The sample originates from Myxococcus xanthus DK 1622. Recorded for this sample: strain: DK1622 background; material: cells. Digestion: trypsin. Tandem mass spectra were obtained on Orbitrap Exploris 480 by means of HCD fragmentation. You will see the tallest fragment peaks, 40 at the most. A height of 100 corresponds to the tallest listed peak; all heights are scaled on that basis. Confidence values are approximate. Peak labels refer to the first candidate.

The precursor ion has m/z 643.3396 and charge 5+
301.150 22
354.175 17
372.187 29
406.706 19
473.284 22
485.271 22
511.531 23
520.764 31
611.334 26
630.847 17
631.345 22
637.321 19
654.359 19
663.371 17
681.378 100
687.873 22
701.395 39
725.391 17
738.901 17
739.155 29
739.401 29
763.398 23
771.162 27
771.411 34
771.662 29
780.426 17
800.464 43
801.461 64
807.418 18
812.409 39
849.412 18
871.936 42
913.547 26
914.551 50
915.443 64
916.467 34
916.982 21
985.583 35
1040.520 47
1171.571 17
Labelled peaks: 663.37: y5 | 630.85: y11 2+ | 687.87: y12 2+ +N | 611.33: y16 3+ | 681.38: y18 3+ +PL | 763.40: y20 3+ +DM | 812.41: b7 | 406.71: b7 2+ | 1040.52: b9 +LD | 520.76: b9 2+ | 1171.57: b10 +M | 631.35: y11 2+ isotope
Possible peptides:
1. MENRPLALDMPLSELKNPSIATQHTLHR (prob. 0.90)
Mods: none | Monoisotopic mass: 3211.6594 Da | Explained intensity: 31% | Neutral mass: 3211.662 Da | Residues whose order the peaks leave open: M1-A7, P11-L12, S13-K16, P18-Q23, H24-R28
Probable co-eluting peptide: SAAAALVEVAVQR, charge 2, m/z 642.87; its peaks: 301.15: b4 | 372.19: b5 | 473.28: y4 | 485.27: b6 | 701.40: y6 | 800.46: y7 | 913.55: y8